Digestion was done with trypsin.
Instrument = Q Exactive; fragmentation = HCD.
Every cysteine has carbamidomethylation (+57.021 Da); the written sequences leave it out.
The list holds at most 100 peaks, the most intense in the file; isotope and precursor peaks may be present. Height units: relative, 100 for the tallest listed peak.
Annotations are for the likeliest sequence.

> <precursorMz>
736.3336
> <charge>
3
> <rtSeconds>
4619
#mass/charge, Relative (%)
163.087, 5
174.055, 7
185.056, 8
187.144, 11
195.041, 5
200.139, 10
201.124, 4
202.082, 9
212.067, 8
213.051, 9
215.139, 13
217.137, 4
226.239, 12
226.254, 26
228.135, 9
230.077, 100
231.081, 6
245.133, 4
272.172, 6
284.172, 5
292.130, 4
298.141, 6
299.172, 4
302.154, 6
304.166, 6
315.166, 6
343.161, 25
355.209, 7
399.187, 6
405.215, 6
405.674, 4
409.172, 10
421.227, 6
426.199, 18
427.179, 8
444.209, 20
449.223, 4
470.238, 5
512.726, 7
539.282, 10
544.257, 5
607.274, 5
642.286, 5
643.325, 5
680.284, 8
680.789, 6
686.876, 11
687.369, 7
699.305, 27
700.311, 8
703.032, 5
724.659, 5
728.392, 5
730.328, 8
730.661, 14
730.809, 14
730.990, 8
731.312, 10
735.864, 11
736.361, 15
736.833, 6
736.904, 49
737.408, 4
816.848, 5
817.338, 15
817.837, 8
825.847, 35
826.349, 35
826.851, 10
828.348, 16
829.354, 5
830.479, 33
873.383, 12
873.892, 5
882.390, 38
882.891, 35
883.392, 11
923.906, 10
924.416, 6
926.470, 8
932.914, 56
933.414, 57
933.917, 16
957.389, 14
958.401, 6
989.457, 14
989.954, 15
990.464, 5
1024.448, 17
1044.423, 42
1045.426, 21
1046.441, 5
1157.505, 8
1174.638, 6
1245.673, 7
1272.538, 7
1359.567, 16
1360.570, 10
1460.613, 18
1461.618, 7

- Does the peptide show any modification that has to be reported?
  Yes, it carries oxidation to kynurenine on W6.

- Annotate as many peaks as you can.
  y2 at 284.172, y3 at 355.209, y4 at 470.238, y6 at 642.286, y7 at 699.305, y8 at 828.348, y9 at 957.389, y10 at 1044.423, y11 at 1157.505, y12 at 1272.538, y13 at 1359.567, y13++ at 680.284, y14 at 1460.613, y14++ at 730.809, y15++ at 825.847, y16++ at 882.390, y17++ at 932.914, y18++ at 989.457, b2 at 230.077, b3 at 343.161, b4 at 444.209, y8-H2O++ at 405.674, y15-H2O++ at 816.848, y15-NH3++ at 817.338, y16-H2O++ at 873.383, y17-H2O++ at 923.906, b2-H2O at 212.067, b2-NH3 at 213.051, b4-H2O at 426.199, b4-NH3 at 427.179, b5-H2O at 539.282, a2 at 202.082, a3 at 315.166, parent-H2O+++ at 730.328, parent-NH3+++ at 730.661, internal LT-CO at 187.144, internal NL-CO at 200.139, internal IS at 201.124, internal LT at 215.139, internal NL at 228.135, internal W(kyn)T at 292.130, internal LW(kyn) at 304.166, internal TLW(kyn) at 405.215, b2 M+1 at 231.081, y13++ M+1 at 680.789, y7 M+1 at 700.311, parent-NH3+++ M+1 at 730.990, y14++ M+1 at 731.312, y15-NH3++ M+1 at 817.837, y15++ M+1 at 826.349, y15++ M+2 at 826.851, y8 M+1 at 829.354, y16-H2O++ M+1 at 873.892, y16++ M+1 at 882.891, y16++ M+2 at 883.392, y17++ M+1 at 933.414, y17++ M+2 at 933.917, y9 M+1 at 958.401, y18++ M+1 at 989.954, y18++ M+2 at 990.464, y10 M+1 at 1045.426, y13 M+1 at 1360.570, y14 M+1 at 1461.618

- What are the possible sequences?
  {"DNLTLW(kyn)TSDISEEGGDDAHK": "90%"}

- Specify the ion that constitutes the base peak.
  What appears at m/z 230.077 is b2, namely the first 2 residues (DN), charge 1+.